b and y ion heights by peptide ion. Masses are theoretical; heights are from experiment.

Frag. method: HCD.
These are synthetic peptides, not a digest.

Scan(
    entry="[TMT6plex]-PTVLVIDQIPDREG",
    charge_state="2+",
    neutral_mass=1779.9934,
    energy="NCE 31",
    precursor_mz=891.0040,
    ions=[
    (361.183, 60, "y3+"),
    (428.271, 24, "b2+"),
    (476.210, 2, "y4+"),
    (527.339, 39, "b3+"),
    (573.263, 25, "y5+"),
    (640.423, 40, "b4+"),
    (686.347, 8, "y6+"),
    (739.492, 37, "b5+"),
    (788.967, 10, "b12++"),
    (814.405, 100, "y7+"),
    (852.576, 18, "b6+"),
    (853.488, 6, "b13++"),
    (929.432, 11, "y8+"),
    (967.603, 72, "b7+"),
    (1042.516, 15, "y9+"),
    (1095.661, 18, "b8+"),
    (1141.585, 13, "y10+"),
    (1208.745, 16, "b9+"),
    (1254.669, 20, "y11+"),
    (1353.737, 5, "y12+"),
    (1420.825, 5, "b11+"),
    (1454.785, 4, "y13+")
]
)

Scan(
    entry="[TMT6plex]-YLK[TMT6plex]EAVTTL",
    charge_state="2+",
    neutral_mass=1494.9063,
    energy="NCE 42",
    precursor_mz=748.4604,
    ions=[
    (132.102, 4, "y1+"),
    (233.150, 12, "y2+"),
    (393.234, 42, "b1+"),
    (496.813, 100, "b4++"),
    (506.318, 23, "b2+"),
    (532.331, 96, "b5++"),
    (581.865, 34, "b6++"),
    (632.389, 12, "b7++"),
    (682.913, 3, "b8++"),
    (863.576, 4, "b3+"),
    (990.603, 4, "y7+"),
    (992.618, 8, "b4+"),
    (1063.655, 7, "b5+"),
    (1103.687, 2, "y8+"),
    (1162.724, 2, "b6+")
]
)

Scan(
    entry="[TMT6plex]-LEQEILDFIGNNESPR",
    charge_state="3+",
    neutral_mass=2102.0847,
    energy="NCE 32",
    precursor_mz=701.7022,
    ions=[
    (175.119, 3, "y1+"),
    (272.172, 11, "y2+"),
    (343.254, 5, "b1+"),
    (359.204, 14, "y3+"),
    (443.723, 4, "y8++"),
    (472.297, 7, "b2+"),
    (488.246, 5, "y4+"),
    (517.257, 1, "y9++"),
    (600.355, 13, "b3+"),
    (602.289, 5, "y5+"),
    (716.332, 13, "y6+"),
    (729.398, 78, "b4+"),
    (773.354, 100, "y7+"),
    (842.482, 46, "b5+"),
    (886.438, 28, "y8+"),
    (955.566, 9, "b6+"),
    (1033.506, 12, "y9+"),
    (1070.593, 51, "b7+"),
    (1148.533, 17, "y10+"),
    (1217.661, 15, "b8+"),
    (1261.617, 6, "y11+"),
    (1330.746, 2, "b9+")
]
)

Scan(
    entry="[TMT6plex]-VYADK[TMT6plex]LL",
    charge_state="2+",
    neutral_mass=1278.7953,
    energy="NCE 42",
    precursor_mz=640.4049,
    ions=[
    (329.239, 100, "b1+"),
    (492.302, 52, "b2+"),
    (518.316, 27, "b5++"),
    (563.339, 28, "b3+"),
    (574.858, 10, "b6++"),
    (602.444, 90, "y3+"),
    (678.366, 100, "b4+"),
    (717.471, 22, "y4+"),
    (788.508, 26, "y5+"),
    (951.571, 48, "y6+")
]
)

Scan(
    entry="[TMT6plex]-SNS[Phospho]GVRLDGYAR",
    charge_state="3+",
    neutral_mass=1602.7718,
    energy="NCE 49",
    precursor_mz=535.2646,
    ions=[
    (175.119, 100, "y1+"),
    (246.156, 12, "y2+"),
    (317.202, 23, "b1+"),
    (409.219, 3, "y3+"),
    (431.245, 19, "b2+"),
    (466.241, 90, "y4+"),
    (475.264, 2, "y8++"),
    (581.268, 24, "y5+"),
    (694.352, 21, "y6+")
]
)

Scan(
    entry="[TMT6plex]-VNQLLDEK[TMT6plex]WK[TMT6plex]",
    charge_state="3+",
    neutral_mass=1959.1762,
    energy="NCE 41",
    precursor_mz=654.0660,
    ions=[
    (329.239, 65, "b1+"),
    (376.276, 100, "y1+"),
    (443.282, 51, "b2+"),
    (460.310, 43, "y3++"),
    (524.831, 65, "y4++"),
    (562.355, 64, "y2+"),
    (571.340, 76, "b3+"),
    (582.345, 20, "y5++"),
    (638.887, 11, "y6++"),
    (684.424, 53, "b4+"),
    (699.922, 13, "b8++"),
    (797.508, 22, "b5+"),
    (816.480, 21, "y9++"),
    (912.535, 73, "b6+"),
    (1041.578, 18, "b7+"),
    (1048.656, 12, "y4+"),
    (1163.682, 19, "y5+"),
    (1276.767, 12, "y6+")
]
)

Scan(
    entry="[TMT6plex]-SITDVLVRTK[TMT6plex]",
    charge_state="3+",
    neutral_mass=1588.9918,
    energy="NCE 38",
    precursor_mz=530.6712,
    ions=[
    (317.202, 5, "b1+"),
    (366.750, 2, "y4++"),
    (376.276, 10, "y1+"),
    (423.292, 2, "y5++"),
    (430.286, 5, "b2+"),
    (472.826, 79, "y6++"),
    (477.323, 16, "y2+"),
    (530.340, 48, "y7++"),
    (531.334, 100, "b3+"),
    (557.345, 4, "b8++"),
    (580.864, 4, "y8++"),
    (607.869, 2, "b9++"),
    (633.424, 1, "y3+"),
    (637.406, 4, "y9++"),
    (646.361, 50, "b4+"),
    (732.493, 1, "y4+"),
    (745.429, 15, "b5+"),
    (858.513, 7, "b6+")
]
)

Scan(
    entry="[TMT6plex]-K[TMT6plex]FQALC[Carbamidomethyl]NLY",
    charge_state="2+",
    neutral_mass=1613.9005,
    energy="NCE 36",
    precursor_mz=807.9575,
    ions=[
    (182.081, 4, "y1+"),
    (295.165, 4, "y2+"),
    (467.300, 69, "b4++"),
    (523.842, 56, "b5++"),
    (587.428, 15, "b1+"),
    (603.857, 66, "b6++"),
    (660.879, 100, "b7++"),
    (717.421, 9, "b8++"),
    (734.497, 6, "b2+"),
    (862.555, 15, "b3+"),
    (933.592, 17, "b4+"),
    (1046.676, 10, "b5+"),
    (1206.707, 3, "b6+"),
    (1320.750, 6, "b7+")
]
)